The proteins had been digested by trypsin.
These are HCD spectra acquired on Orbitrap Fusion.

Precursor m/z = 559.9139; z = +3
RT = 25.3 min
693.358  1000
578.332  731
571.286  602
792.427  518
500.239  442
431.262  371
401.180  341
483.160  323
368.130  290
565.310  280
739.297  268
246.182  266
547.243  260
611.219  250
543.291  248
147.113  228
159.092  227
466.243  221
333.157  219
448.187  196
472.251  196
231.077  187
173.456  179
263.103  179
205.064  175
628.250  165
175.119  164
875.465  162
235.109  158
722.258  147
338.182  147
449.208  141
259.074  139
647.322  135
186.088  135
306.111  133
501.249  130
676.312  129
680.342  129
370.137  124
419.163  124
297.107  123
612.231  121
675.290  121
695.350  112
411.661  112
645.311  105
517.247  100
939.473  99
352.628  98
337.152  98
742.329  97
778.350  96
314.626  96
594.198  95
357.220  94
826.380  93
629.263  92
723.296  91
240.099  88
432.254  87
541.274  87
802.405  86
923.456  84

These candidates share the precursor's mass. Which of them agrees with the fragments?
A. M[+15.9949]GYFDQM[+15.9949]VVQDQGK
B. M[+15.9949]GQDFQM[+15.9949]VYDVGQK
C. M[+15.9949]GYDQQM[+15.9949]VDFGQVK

Candidate C, M[+15.9949]GYDQQM[+15.9949]VDFGQVK. Matching b and y ions: 3 for A, 3 for B and 11 for C.

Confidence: 0.99
Marked peaks: y1 147.113; b2 205.064; y2 246.182; int(FGQ) 333.157; y6-H2O++ 338.182; y3-NH3 357.220; b3 368.130; y4 431.262; int(DFGQ) 448.187; b4 483.160; y5 578.332; b5 611.219; y6 693.358; b6-NH3 722.258; y7 792.427; y8-CH4SO 875.465; y8 939.473